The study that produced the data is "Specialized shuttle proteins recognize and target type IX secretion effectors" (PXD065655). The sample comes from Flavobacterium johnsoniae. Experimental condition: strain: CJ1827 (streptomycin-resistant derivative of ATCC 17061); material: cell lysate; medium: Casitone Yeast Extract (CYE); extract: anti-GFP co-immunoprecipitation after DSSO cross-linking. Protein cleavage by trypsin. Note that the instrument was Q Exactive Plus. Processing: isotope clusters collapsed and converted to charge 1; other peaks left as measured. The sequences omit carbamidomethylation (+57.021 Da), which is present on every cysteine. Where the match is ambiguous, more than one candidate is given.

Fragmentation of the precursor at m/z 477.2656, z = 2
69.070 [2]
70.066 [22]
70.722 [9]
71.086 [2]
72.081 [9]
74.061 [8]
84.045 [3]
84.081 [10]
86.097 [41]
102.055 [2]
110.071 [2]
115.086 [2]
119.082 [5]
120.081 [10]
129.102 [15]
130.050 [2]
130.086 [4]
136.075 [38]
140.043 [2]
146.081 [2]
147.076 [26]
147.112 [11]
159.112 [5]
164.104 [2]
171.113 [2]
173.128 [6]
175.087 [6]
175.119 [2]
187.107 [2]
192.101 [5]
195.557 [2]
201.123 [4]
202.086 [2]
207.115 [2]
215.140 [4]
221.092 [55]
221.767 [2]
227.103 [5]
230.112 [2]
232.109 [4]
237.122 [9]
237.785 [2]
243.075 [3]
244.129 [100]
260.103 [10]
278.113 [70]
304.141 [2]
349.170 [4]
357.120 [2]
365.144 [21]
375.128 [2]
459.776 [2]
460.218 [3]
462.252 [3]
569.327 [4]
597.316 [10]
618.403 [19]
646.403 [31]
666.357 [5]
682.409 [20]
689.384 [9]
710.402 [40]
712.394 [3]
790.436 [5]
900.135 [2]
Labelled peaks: 147.076 y1 | 244.129 y2 | 304.141 b2 | 597.316 b5 | 710.402 b6 | 130.050 y1-NH3 | 227.103 y2-NH3 | 646.403 b6-CH4SO | 682.409 a6 | 70.066 Imm-P | 72.081 Imm-V | 84.045 Imm-Q-NH3 | 86.097 Imm-L/I
Rank 1: M[Oxidation]RPPVLPQ
Confidence: almost certain
Also possible: nothing close
Mods: oxidation on M1
Formula: C42H72N12O11S
Matched intensity: 43%
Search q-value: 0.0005
Source protein: Methylamine utilization protein MauG (SAMN05444388_10944, A0A1M5RXI6)
Residues: 372-379
Observed mass: 952.517 Da